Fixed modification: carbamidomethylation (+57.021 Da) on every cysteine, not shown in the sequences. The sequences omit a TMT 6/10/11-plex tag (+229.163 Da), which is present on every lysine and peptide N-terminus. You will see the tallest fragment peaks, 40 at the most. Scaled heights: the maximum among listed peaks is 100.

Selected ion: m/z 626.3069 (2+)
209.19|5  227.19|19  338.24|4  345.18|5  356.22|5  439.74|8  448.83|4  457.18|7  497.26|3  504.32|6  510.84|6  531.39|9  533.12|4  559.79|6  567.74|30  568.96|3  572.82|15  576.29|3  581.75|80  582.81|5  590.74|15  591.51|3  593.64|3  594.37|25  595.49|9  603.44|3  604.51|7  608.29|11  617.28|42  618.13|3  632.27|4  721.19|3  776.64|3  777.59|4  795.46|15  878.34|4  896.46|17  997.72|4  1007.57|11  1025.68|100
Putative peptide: DSVTYTEHA
Confidence in the match: 0.99
Runners-up: none in contention
Modified residues: only the fixed ones | Backbone bonds with an ion: 7 of 8 | Protein's organism: Paratrimastix pyriformis | Neutral mass: 1250.599 Da | Peptide ends: one end was not made by the enzyme | Order not fixed by the main ion series: S2-V3
Marked peaks:
b7 1025.68
b8++ 581.75
p-H2O++ 617.28
y2 227.19
b6 896.46
b5 795.46
b8-H2O++ 572.82
b7-H2O 1007.57
b3 531.39
y4 457.18
y2-H2O 209.19
b1 345.18
y3 356.22
y3-H2O 338.24
b4 632.27
b5-H2O 777.59

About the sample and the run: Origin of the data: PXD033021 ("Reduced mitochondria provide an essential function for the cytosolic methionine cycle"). This one is from Paratrimastix pyriformis. Experimental condition: material: cells; tmt channels: differential centrifugation subcellular fractions (LOPIT). Protease: trypsin. Instrument: Orbitrap Fusion (fragmentation by CID). Expect fragment mass errors of up to 0.5 m/z.